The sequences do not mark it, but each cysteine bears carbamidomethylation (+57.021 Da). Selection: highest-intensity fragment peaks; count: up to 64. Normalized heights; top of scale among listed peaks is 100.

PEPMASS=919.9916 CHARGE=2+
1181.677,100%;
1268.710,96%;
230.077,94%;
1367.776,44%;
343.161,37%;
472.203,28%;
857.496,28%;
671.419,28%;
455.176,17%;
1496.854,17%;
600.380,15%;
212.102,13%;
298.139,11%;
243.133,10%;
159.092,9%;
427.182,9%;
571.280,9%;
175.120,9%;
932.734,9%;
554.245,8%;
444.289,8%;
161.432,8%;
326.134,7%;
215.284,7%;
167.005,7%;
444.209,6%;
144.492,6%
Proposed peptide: DNLEVSPNLWAGVGLVR
Confidence: 0.99
Elemental formula: C82H131N23O25
Calculated monoisotopic mass: 1837.9686 Da
Precursor mass error: +0.0 ppm
Matched intensity: 87%
Backbone bonds with an ion: 10 of 16
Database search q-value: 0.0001
Observed mass: 1837.969 Da
Order not fixed by the main ion series: D1-N2, P7-L9, G12-V13, G14-V16
Labelled peaks: 175.120: y1 +R; 444.289: y4 +GLV; 600.380: y6 +GV; 671.419: y7 +A; 857.496: y8 +W; 1181.677: y11 +PNL; 1268.710: y12 +S; 1367.776: y13 +V; 230.077: b2 +DN; 343.161: b3 +L; 472.203: b4 +E; 326.134: b3-NH3; 455.176: b4-NH3; 554.245: b5-NH3; 444.209: a4; 212.102: PN internal; 243.133: LE internal; 159.092: Imm-W

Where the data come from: The digest was prepared with trypsin. Instrument: Q Exactive, HCD.